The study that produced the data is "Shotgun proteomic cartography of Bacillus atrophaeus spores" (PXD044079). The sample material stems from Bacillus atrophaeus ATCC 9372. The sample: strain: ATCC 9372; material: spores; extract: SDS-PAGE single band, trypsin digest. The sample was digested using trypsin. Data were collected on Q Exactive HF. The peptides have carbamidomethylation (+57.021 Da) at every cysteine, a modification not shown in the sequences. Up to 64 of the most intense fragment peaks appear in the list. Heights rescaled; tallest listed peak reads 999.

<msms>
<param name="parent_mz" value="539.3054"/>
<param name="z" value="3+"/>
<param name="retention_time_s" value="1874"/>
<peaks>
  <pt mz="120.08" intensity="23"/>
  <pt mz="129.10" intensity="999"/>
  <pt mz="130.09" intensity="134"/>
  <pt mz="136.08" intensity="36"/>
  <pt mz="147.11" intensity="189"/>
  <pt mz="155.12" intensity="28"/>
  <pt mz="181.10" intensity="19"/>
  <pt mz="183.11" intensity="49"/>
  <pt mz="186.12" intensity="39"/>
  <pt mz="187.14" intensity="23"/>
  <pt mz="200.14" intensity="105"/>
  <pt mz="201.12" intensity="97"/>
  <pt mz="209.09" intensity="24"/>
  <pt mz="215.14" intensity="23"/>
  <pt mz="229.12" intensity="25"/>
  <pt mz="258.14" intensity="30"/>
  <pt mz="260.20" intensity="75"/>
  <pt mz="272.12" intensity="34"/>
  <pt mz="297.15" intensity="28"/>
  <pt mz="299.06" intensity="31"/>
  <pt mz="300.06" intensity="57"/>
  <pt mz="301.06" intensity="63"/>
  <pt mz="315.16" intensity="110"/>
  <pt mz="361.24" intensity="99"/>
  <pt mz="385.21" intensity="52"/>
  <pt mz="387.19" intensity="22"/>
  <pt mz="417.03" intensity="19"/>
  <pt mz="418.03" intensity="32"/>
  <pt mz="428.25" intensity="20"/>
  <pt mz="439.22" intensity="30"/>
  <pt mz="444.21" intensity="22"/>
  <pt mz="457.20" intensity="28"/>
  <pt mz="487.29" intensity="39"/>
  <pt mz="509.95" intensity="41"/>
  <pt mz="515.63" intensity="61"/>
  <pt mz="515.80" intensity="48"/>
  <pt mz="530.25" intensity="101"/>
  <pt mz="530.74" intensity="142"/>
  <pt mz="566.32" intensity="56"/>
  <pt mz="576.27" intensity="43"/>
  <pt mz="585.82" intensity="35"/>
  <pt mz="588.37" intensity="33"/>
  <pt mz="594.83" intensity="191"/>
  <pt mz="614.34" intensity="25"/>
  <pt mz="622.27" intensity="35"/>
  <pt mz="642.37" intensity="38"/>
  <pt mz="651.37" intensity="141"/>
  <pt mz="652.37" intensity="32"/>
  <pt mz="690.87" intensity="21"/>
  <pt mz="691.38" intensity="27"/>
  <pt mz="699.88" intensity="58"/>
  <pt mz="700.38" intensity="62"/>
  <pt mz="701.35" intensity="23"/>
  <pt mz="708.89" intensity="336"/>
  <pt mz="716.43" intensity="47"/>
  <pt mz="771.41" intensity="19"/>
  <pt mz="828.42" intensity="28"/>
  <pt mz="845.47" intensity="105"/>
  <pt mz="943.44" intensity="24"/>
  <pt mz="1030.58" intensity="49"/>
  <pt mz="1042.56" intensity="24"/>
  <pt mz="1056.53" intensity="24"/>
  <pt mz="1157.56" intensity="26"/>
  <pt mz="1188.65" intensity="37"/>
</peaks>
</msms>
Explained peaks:
147.11: y1
260.20: y2
361.24: y3
588.37: y5
716.43: y6
845.47: y7
487.29: y8^2
515.80: y9^2
566.32: y10^2
1188.65: y11
594.83: y11^2
651.37: y12^2
708.89: y13^2
515.63: y14^3
200.14: b2
315.16: b3
428.25: b4
129.10: y1-18
130.09: y1-17
585.82: y11-18^2
642.37: y12-18^2
699.88: y13-18^2
700.38: y13-17^2
183.11: b2-17
297.15: b3-18
186.12: internal-GK
187.14: internal-IT-28
201.12: internal-DL-28
215.14: internal-IT
229.12: internal-DL
258.14: internal-KE
387.19: internal-DLGT
Candidate: AKDLGTGKEQNITIK
Assignment confidence: 99%
Chemical formula: C69H122N20O24
Matched intensity: 74%
Protein: Chaperone protein DnaK (dnaK, A0ABN3ZBE7)
Residues: 458-472
Observed mass: 1614.894 Da